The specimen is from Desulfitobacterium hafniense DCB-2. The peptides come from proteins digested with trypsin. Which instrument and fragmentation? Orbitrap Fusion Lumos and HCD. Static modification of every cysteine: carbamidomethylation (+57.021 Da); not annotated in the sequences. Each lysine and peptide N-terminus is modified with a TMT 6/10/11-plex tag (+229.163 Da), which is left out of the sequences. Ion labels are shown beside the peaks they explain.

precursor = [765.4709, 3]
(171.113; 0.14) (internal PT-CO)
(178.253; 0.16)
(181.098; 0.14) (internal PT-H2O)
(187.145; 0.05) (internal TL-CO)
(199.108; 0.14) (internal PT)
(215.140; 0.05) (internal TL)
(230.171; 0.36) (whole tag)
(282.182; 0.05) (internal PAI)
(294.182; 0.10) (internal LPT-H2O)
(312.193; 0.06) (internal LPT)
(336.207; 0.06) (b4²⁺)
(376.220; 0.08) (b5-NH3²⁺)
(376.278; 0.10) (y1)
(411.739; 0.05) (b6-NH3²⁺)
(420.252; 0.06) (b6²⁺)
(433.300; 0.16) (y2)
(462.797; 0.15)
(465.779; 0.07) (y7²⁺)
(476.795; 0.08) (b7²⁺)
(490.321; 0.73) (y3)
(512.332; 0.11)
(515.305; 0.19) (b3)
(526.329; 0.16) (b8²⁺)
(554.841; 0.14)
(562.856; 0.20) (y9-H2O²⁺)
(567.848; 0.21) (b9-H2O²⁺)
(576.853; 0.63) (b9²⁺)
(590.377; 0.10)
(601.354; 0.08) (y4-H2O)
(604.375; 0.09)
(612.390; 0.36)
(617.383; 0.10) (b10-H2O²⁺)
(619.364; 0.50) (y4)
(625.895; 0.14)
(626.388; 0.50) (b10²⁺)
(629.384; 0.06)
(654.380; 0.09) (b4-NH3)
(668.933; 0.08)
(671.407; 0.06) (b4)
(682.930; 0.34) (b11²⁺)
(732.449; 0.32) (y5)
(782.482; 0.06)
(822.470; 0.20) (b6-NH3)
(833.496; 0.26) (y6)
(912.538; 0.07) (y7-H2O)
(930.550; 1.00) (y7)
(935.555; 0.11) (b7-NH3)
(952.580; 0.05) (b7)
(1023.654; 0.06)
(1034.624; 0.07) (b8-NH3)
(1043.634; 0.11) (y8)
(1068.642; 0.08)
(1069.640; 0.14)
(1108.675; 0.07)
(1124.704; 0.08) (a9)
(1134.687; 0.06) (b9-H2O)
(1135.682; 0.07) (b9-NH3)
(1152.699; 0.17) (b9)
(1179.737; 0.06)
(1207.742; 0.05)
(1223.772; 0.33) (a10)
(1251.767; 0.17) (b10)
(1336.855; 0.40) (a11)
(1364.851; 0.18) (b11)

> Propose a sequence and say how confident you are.
GIDRPAIVTVLPTLEGGK
Assignment confidence: near certain

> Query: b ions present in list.
b3, b4, b6, b7, b8, b9, b10 and b11.

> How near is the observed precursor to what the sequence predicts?
Taking 765.4664 as the calculated m/z, the error equals +5.8 ppm.

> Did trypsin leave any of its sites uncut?
No.